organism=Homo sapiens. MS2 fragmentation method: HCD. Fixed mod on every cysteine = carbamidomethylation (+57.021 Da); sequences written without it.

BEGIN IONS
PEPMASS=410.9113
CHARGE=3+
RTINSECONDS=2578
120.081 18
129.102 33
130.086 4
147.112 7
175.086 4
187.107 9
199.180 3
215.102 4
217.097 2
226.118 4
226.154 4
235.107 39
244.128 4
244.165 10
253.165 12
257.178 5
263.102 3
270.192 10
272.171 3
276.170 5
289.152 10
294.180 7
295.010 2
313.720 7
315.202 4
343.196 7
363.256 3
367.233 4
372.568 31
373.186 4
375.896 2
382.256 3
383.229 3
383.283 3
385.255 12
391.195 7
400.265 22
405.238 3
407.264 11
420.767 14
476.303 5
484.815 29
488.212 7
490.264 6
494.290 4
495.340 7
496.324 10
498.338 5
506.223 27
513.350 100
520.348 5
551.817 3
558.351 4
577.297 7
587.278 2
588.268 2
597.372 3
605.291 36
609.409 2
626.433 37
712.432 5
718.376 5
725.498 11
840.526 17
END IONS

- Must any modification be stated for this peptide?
  Modifications to report: none.

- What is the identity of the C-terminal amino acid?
  Lysine, K.

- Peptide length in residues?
  A total of 10 residues.

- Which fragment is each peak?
  m/z 147.112: y1
m/z 244.165: y2
m/z 400.265: y3
m/z 513.350: y4
m/z 257.178: y4^2
m/z 626.433: y5
m/z 313.720: y5^2
m/z 725.498: y6
m/z 363.256: y6^2
m/z 840.526: y7
m/z 420.767: y7^2
m/z 484.815: y8^2
m/z 558.351: y9^2
m/z 372.568: y9^3
m/z 263.102: b2
m/z 391.195: b3
m/z 506.223: b4
m/z 605.291: b5
m/z 718.376: b6
m/z 129.102: y1-H2O
m/z 130.086: y1-NH3
m/z 226.154: y2-H2O
m/z 382.256: y3-H2O
m/z 495.340: y4-H2O
m/z 496.324: y4-NH3
m/z 609.409: y5-NH3
m/z 476.303: y8-NH3^2
m/z 373.186: b3-H2O
m/z 488.212: b4-H2O
m/z 587.278: b5-H2O
m/z 588.268: b5-NH3
m/z 235.107: a2
m/z 577.297: a5
m/z 405.238: prec-NH3^3
m/z 187.107: internal DV-CO
m/z 215.102: internal DV
m/z 244.128: internal KD
m/z 270.192: internal LR
m/z 276.170: internal FK
m/z 343.196: internal KDV
m/z 490.264: internal FKDV
m/z 120.081: imm(F)

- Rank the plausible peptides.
  DFKDVLLRPK, very high